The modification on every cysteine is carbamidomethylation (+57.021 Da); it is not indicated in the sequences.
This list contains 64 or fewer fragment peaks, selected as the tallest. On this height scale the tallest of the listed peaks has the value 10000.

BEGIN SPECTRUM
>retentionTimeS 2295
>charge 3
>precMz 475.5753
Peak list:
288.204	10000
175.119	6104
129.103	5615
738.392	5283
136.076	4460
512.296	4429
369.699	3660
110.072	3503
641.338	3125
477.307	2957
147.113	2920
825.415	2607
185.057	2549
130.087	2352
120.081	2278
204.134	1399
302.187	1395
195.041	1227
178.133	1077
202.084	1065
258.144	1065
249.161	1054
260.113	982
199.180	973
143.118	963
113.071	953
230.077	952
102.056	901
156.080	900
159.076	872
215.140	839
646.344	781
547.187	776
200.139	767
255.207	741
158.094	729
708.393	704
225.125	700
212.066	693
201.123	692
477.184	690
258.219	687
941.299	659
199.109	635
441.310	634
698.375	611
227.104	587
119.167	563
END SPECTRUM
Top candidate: DNSGLLSPESHLR - secure, 99%
PTMs: none | Elemental formula: C59H97N19O22 | Precursor error: -1.0 ppm | Cleavages seen: 7 of 12 | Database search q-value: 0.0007 | Measured neutral mass: 1423.704 Da
Peak annotations: y1 175.12; y2 288.20; y4 512.30; y5 641.34; y6 738.39; y6(2+) 369.70; y7 825.42; b2 230.08; y1-17 158.09; y12-18(2+) 646.34; b2-18 212.07; a2 202.08; internal PE-28 199.11; internal LS 201.12; internal PE 227.10; internal SGL 258.14; imm E 102.06; imm H 110.07

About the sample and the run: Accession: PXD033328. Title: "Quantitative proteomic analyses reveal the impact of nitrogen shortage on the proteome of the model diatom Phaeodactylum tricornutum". organism=Phaeodactylum tricornutum. Sample conditions: strain: Pt1 CCMP2561; material: cells; time: 7 days. The peptides result from digestion with trypsin. Fragmentation: HCD; instrument: Q Exactive HF.